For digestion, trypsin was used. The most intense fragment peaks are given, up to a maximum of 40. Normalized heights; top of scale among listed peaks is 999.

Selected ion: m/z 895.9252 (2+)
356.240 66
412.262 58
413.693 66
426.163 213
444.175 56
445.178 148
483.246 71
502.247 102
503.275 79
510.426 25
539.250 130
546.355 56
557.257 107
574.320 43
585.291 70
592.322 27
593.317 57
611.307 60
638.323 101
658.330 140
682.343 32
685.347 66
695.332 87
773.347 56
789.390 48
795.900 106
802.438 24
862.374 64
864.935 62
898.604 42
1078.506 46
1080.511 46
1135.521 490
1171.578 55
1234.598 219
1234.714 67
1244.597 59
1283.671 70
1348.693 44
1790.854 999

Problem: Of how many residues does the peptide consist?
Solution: It contains 17 residues.

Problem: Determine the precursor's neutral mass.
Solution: Evaluating 2 × (m/z − 1.00728) gives 1789.836 Da.

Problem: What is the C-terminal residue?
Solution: Lysine, i.e. K.

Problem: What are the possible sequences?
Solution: EAGADIVGM[+15.9949]EDLAEQVK (confident, 99%)

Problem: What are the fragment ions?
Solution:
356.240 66 ?
412.262 58 ?
413.693 66 ?
426.163 213 b5-H2O
444.175 56 b5
445.178 148 ?
483.246 71 ?
502.247 102 ?
503.275 79 y4
510.426 25 ?
539.250 130 b6-H2O
546.355 56 ?
557.257 107 b6
574.320 43 y5
585.291 70 ?
592.322 27 ?
593.317 57 ?
611.307 60 ?
638.323 101 b7-H2O
658.330 140 ?
682.343 32 ?
685.347 66 ?
695.332 87 b8-H2O
773.347 56 ?
789.390 48 ?
795.900 106 y15²⁺
802.438 24 y7
862.374 64 ?
864.935 62 ?
898.604 42 ?
1078.506 46 y9
1080.511 46 ?
1135.521 490 y10
1171.578 55 ?
1234.598 219 y11
1234.714 67 ?
1244.597 59 ?
1283.671 70 ?
1348.693 44 ?
1790.854 999 prec

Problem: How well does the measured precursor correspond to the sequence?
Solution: Calc. m/z 895.9275, error -2.5 ppm.

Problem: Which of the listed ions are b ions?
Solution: b5 and b6.

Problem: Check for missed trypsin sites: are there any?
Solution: None were missed.

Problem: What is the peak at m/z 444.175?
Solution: m/z 444.175: b5, the first 5 residues (EAGAD), charge 1+.